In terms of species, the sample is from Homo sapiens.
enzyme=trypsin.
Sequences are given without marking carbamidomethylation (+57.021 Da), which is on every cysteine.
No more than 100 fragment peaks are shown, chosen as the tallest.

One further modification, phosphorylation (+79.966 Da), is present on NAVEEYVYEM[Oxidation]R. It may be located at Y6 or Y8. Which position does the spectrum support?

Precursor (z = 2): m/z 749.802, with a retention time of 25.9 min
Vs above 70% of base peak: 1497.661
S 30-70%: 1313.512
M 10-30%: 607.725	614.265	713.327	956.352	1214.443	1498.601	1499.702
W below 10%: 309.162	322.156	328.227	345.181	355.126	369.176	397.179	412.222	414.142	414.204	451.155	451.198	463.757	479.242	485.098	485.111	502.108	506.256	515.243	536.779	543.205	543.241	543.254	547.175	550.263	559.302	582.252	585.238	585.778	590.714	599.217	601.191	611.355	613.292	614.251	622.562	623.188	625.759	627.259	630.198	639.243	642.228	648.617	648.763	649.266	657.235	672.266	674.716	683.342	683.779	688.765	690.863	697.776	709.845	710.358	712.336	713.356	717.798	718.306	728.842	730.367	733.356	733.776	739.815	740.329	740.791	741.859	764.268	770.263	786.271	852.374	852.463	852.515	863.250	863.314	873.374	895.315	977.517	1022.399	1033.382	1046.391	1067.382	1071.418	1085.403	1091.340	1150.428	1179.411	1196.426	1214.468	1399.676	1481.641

It is Y6, and not Y8, that fits y4 at 614.265, y5 at 713.327 and b6 at 786.271. Modification site Y6, peptide NAVEEY[Phospho]VYEM[Oxidation]R.

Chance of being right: 99%
Assigned peaks: y9 at 1313.512 | parent at 1498.601 | y8 at 1214.443 | y4 at 614.265 | y5 at 713.327 | y6 at 956.352 | y8(2+) at 607.725 | y3 at 451.198 | y7 at 1085.403 | b6 at 786.271 | y8-18 at 1196.426 | b5 at 543.241 | b4 at 414.204 | y7-18 at 1067.382 | parent-18(2+) at 740.791 | y2 at 322.156 | y8-17(2+) at 599.217 | parent-64(2+) isotope at 718.306 | parent-64(2+) at 717.798 | y7(2+) at 543.205 | y4-64 at 550.263 | a5 at 515.243 | int. VEEY[Phospho] at 601.191 | y10-18(2+) at 683.779